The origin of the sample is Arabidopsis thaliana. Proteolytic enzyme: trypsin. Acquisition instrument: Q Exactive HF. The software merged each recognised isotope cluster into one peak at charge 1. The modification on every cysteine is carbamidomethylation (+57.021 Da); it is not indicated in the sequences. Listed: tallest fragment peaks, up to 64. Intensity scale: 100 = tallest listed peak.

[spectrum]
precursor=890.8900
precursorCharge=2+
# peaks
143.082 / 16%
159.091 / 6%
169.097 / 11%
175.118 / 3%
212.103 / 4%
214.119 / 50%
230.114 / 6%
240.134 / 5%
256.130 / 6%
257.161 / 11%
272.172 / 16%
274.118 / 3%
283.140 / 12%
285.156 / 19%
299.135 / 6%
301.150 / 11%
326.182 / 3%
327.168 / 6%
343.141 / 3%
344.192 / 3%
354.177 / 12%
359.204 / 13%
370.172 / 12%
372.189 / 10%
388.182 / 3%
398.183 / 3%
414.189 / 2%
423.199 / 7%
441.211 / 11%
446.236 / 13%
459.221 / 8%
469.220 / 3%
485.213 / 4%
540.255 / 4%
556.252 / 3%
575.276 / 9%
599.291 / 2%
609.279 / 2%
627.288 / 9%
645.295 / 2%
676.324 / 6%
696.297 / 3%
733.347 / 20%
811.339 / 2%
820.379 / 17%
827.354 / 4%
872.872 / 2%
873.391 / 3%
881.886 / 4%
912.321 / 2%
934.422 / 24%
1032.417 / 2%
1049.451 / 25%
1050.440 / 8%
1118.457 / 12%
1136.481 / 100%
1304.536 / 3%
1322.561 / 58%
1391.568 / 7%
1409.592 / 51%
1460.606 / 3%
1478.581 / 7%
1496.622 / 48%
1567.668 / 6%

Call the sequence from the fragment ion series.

At charge 2+, a precursor m/z of 890.8900 gives a neutral mass of 1779.765 Da.

y ions, from the C-terminus, starting at water plus a proton (19.018):
y1 175.118: +156.100 = R
y2 272.172: +97.054 = P
y3 359.204: +87.032 = S
y4 446.236: +87.032 = S
y5 575.276: +129.040 = E
y6 676.324: +101.048 = T
y7 733.347: +57.023 = G
y8 820.379: +87.032 = S
y9 934.422: +114.043 = N
y10 1049.451: +115.029 = D
y11 1136.481: +87.030 = S
y12 1322.561: +186.080 = W
y13 1409.592: +87.031 = S
y14 1496.622: +87.030 = S
y15 1567.668: +71.046 = A
MH+ exceeds the last y ion by 213.10, corresponding to maybe G + R, or N + V; order not shown

b series, N-terminal residue first, counted from a proton (1.007):
b2 143.082: +142.075 = perhaps A + A
b3 214.119: +71.037 = A
b4 285.156: +71.037 = A
b5 372.189: +87.033 = S
b6 459.221: +87.032 = S
b7 645.295: +186.074 = W

Reading, N- to C-terminus: (142.075 Da)AASSWSDNSGTESSPR (unresolved stretches are given as masses).

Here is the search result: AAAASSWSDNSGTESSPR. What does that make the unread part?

Gap 142.075 -> AA (142.074)
The peptide's calculated mass is 1779.766 Da.

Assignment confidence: near certain
Annotation: 1136.48 = y11; 1322.56 = y12; 1409.59 = y13; 214.12 = b3; 1496.62 = y14; 1049.45 = y10; 934.42 = y9; 733.35 = y7; 285.16 = b4; 820.38 = y8; 143.08 = b2; 272.17 = y2; 446.24 = y4; 359.20 = y3; 354.18 = b5-H2O; 301.15 = int AAAS; 257.16 = a4; 441.21 = b6-H2O; 372.19 = b5; 575.28 = y5; 627.29 = b7-H2O; 459.22 = b6; 230.11 = int AAS; 159.09 = imm(W); 1567.67 = y15; 676.32 = y6; 212.10 = int AAS-H2O; 881.89 = parent-H2O²⁺; 274.12 = int SW; 696.30 = y13-H2O²⁺; 344.19 = a5; 175.12 = y1; 645.30 = b7; 1032.42 = y10-NH3; 811.34 = y16-NH3²⁺